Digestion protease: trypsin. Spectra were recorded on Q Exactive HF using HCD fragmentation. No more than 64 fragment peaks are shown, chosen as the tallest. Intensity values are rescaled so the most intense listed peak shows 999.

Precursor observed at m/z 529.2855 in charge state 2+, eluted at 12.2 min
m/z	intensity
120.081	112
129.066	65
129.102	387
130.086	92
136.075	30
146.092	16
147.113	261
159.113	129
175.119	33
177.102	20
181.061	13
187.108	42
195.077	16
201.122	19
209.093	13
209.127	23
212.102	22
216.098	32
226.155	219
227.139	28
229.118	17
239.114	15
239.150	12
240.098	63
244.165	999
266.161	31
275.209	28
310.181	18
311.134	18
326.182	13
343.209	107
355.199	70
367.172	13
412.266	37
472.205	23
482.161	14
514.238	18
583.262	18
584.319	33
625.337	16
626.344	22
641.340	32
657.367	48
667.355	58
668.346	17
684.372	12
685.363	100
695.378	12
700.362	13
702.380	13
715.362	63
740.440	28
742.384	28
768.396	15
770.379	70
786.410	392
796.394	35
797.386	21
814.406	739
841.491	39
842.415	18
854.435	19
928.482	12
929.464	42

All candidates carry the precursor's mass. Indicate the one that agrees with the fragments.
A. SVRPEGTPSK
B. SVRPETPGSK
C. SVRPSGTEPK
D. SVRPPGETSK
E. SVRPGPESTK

Candidate C. A count of matched b and y ions gives 4 for A, 4 for B, 8 for C, 4 for D and 4 for E.

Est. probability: 0.99
Assigned peaks: y(1) 147.113, y(2) 244.165, y(7) 715.362, b(2) 187.108, b(3) 343.209, b(6) 584.319, b(7) 685.363, b(8) 814.406, y(1)-H2O 129.102, y(1)-NH3 130.086, y(2)-H2O 226.155, y(2)-NH3 227.139, y(3)-H2O 355.199, y(8)-NH3 854.435, b(3)-NH3 326.182, b(7)-H2O 667.355, b(8)-H2O 796.394, b(8)-NH3 797.386, a(2) 159.113, a(7) 657.367, a(8) 786.410, internal PSGTE 472.205